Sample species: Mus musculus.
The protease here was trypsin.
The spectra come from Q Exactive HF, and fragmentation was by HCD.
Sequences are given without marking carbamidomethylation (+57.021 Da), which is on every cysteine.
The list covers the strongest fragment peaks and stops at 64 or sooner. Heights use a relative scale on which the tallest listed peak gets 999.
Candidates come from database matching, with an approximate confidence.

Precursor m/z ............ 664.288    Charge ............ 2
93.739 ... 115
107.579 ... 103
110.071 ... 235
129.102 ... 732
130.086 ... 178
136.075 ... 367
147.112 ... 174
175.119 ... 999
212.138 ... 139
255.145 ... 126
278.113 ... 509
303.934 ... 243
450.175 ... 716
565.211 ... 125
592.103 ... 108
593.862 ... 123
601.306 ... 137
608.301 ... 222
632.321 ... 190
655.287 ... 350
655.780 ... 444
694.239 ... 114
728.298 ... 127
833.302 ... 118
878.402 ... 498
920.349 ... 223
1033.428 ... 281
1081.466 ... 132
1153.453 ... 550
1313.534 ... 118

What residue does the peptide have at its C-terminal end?
Arginine, i.e. R.

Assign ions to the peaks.
175.119 is y1; 450.175 is y3; 565.211 is y4; 694.239 is y5; 278.113 is b2; 878.402 is b7; 1153.453 is b9; 920.349 is y7-NH3; 1033.428 is y8-NH3; 655.287 is precursor-H2O 2+; 655.780 is precursor-NH3 2+; 136.075 is imm. Y

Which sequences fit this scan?
YNISREDCDR
Certainty: firm
Also possible: none found

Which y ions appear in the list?
y1, y3, y4 and y5.

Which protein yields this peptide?
3-ketoacyl-CoA thiolase, mitochondrial (Acaa2, Q8BWT1), residues 172 to 181.

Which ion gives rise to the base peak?
The peak at m/z 175.119 is the ion y1, which here means the last residue (R), charge 1+.